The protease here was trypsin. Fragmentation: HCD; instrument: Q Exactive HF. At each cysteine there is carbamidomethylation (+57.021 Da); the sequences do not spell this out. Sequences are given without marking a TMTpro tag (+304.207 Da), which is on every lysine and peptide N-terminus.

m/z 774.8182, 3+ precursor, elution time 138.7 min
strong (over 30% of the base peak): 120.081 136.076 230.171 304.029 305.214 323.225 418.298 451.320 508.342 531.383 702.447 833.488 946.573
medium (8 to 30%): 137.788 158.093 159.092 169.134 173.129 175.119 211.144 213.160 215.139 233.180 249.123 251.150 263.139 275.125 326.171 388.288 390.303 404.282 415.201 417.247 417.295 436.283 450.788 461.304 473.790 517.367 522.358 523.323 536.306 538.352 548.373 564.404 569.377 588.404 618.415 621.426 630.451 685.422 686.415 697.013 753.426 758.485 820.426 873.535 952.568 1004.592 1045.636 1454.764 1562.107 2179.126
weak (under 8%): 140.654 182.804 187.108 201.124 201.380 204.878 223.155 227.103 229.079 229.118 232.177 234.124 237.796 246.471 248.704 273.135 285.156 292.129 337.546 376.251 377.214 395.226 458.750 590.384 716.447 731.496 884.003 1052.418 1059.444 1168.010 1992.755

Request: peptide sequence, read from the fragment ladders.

For the precursor at m/z 774.8182 in charge state 3+, the neutral mass is 2321.433 Da.

y series, read from the C-terminus, starting from water plus a proton (19.018):
y1 451.320: +432.302 = K(+304.21)
y2 508.342: +57.022 = G
y3 621.426: +113.084 = L/I
y4 758.485: +137.059 = H
y6 952.568: +194.083 = possibly G + H (order not shown)
Remaining mass between the last y ion and MH+: 1369.87 = a gap, left open

b fragments, read from the N-terminus, starting with one proton (1.007):
b1 418.298: +417.291 = L/I with the terminal +304.21
b2 531.383: +113.085 = L/I
b3 588.404: +57.021 = G
b4 702.447: +114.043 = N
b5 833.488: +131.041 = M
b6 946.573: +113.085 = L/I
b7 1045.636: +99.063 = V

Joining the ladders at b 1045.636 and y 952.568: 325.24 = a gap, left open

So far the sequence reads LLGNMLV[325.24][194.083]HLGK, with masses in place of the unread parts. L = Leu or Ile.

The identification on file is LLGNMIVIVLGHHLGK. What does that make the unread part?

Gap 325.24 -> IVL (325.237)
Gap 194.083 -> GH (194.080)
Total: 2321.427 Da calculated, 2321.433 Da from the precursor.

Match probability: 99%
Peak identities: y1 +K = 451.320, y2 +G = 508.342, y3 +L = 621.426, y4 +H = 758.485, y6 +GH = 952.568, b1 +L = 418.298, b2 +L = 531.383, b3 +G = 588.404, b4 +N = 702.447, b5 +M = 833.488, b6 +I = 946.573, b7 +V = 1045.636, b4-NH3 = 685.422, a1 = 390.303, int(LGN) = 285.156, tag ion = 305.214